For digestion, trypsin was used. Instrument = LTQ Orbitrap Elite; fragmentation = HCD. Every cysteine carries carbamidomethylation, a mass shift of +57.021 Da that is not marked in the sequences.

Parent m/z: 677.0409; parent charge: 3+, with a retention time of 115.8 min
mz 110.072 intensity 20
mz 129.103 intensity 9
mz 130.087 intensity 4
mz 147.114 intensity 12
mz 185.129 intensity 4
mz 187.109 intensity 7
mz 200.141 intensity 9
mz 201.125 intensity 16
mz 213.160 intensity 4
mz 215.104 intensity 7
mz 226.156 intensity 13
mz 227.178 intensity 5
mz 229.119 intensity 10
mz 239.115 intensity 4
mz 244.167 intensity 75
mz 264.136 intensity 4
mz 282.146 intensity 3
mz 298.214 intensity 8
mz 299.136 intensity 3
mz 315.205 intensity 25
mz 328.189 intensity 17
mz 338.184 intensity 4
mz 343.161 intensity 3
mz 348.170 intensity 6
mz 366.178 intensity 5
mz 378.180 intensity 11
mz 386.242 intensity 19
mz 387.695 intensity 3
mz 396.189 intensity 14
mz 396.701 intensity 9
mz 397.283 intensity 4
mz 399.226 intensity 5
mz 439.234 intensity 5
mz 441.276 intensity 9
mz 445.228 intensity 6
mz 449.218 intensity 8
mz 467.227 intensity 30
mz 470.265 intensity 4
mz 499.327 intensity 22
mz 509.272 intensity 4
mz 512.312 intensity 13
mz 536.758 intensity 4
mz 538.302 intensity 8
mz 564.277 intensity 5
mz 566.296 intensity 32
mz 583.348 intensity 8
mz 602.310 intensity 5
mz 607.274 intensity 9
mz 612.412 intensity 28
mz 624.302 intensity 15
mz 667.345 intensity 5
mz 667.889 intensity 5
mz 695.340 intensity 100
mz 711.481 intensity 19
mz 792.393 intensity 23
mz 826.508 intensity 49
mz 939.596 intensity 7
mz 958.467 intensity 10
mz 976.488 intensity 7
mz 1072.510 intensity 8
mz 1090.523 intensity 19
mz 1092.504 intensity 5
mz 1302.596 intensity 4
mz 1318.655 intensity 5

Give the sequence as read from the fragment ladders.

The precursor at m/z 677.0409, charge 3+, has a neutral mass of 2028.101 Da.

Starting from water plus a proton (19.018), the y series reads from the C-terminus:
y1 147.114: +128.096 = K
y2 244.167: +97.053 = P
y3 315.205: +71.038 = A
y4 386.242: +71.037 = A
y5 499.327: +113.085 = L/I
y6 612.412: +113.085 = L/I
y7 711.481: +99.069 = V
y8 826.508: +115.027 = D
y9 939.596: +113.088 = L/I
Interval from the last y ion to the full peptide (MH+): 1089.51 = a gap, not read here

b-ion ladder, read starting at the N-terminus, from a single proton (1.007):
b2 229.119: +228.112 = possibly D + L/I, or E + V, or M + P (order not shown)
b4 467.227: +238.108 = possibly H + T (order not shown)
b5 566.296: +99.069 = V
b6 695.340: +129.044 = E
b7 792.393: +97.053 = P
b9 976.488: +184.095 = possibly P + S (order not shown)
b10 1090.523: +114.035 = N

Sequence with mass gaps: (228.112 Da)(238.108 Da)VEP(184.095 Da)NLDVLLAAPK. Leu and Ile weigh the same, so both are written L.

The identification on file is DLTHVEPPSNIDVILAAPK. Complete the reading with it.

DL weighs 228.111, for the gap of 228.112.
TH weighs 238.107, for the gap of 238.108.
PS weighs 184.085, for the gap of 184.095.
The whole peptide comes to 2028.089 Da, against 2028.101 measured.

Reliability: very strong
Fragment ions: 110.072 [immonium H]; 129.103 [y1-H2O]; 130.087 [y1-NH3]; 147.114 [y1]; 185.129 [internal-LA]; 187.109 [internal-DV-CO]; 201.125 [a2]; 213.160 [internal-VI]; 215.104 [internal-DV]; 226.156 [y2-H2O]; 227.178 [internal-IL]; 229.119 [b2]; 239.115 [internal-TH]; 244.167 [y2]; 264.136 [internal-PPS-H2O]; 282.146 [internal-PPS]; 298.214 [internal-ILA]; 299.136 [internal-PSN]; 315.205 [y3]; 328.189 [internal-IDV]; 338.184 [internal-THV]; 343.161 [internal-NID]; 348.170 [b6(2+)]; 366.178 [internal-HVE]; 386.242 [y4]; 387.695 [b7-H2O(2+)]; 396.189 [internal-PPSN]; 396.701 [b7(2+)]; 397.283 [internal-VILA]; 439.234 [a4]; 441.276 [internal-IDVI]; 445.228 [b8(2+)]; 449.218 [b4-H2O]; 467.227 [b4]; 499.327 [y5]; 509.272 [internal-PPSNI]; 536.758 [b10-H2O(2+)]; 538.302 [a5]; 566.296 [b5]; 602.310 [b11(2+)]; 612.412 [y6]; 624.302 [internal-PPSNID]; 667.345 [a6]; 667.889 [y13(2+)]; 695.340 [b6]; 711.481 [y7]; 792.393 [b7]; 826.508 [y8]; 939.596 [y9]; 958.467 [b9-H2O]; 976.488 [b9]; 1072.510 [b10-H2O]; 1090.523 [b10]